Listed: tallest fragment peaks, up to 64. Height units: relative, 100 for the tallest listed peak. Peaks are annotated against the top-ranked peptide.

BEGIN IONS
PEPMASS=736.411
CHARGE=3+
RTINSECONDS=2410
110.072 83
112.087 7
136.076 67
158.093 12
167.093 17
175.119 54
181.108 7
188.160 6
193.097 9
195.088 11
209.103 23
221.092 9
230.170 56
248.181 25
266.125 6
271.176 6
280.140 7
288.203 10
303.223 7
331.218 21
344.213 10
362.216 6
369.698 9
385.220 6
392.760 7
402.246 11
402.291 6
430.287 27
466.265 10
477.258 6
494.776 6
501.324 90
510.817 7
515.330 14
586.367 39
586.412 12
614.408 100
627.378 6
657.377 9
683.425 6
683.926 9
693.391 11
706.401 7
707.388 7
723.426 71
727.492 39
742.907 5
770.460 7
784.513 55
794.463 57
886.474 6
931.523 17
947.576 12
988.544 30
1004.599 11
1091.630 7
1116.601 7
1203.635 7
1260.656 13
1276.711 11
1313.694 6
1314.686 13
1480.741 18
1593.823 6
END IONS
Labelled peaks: 110.07 imm H; 112.09 imm R-NH3; 136.08 imm Y; 158.09 y1-NH3; 167.09 internal GH-CO; 175.12 y1; 181.11 internal HA-CO; 193.10 internal GY-CO; 195.09 internal GH; 209.10 internal HA; 221.09 internal GY; 230.17 cleaved tag; 266.13 internal GHA; 271.18 y2-NH3; 280.14 internal AHA; 288.20 y2; 303.22 a1; 331.22 b1; 362.22 y6(2+); 385.22 y3-NH3; 402.25 y3; 402.29 a2; 430.29 b2; 466.27 y8(2+); 494.78 y9(2+); 501.32 b3; 515.33 y4; 586.37 y5; 586.41 a4; 614.41 b4; 706.40 y6-NH3; 707.39 b12(2+); 723.43 y6; 727.49 b5; 742.91 b13(2+); 784.51 b6; 794.46 y7; 931.52 y8; 947.58 b7; 988.54 y9; 1004.60 b8; 1091.63 b9; 1116.60 y10; 1203.64 y11; 1260.66 y12; 1276.71 b11; 1480.74 y14; 1593.82 y15
Assignment: (+229.16)-TVAIIGYGSQGHAHALNLR
Confidence: 99%
Next best: none close
Modified residues: a TMT 6/10/11-plex tag on the N-terminus | Formula: C95[13C]4H160N29[15N]O27 | Bonds covered: 18 of 18 | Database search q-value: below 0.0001 | Neutral mass: 2206.211 Da

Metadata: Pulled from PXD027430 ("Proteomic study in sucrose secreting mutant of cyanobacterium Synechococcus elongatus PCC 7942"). Sampled organism(s): Synechococcus elongatus PCC 7942 = FACHB-805. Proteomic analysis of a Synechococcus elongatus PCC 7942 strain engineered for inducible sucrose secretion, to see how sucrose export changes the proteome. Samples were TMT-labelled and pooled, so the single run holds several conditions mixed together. The sample: strain: PCC 7942. The protein sample was treated with trypsin for digestion. What were the spectra measured on? Q Exactive HF.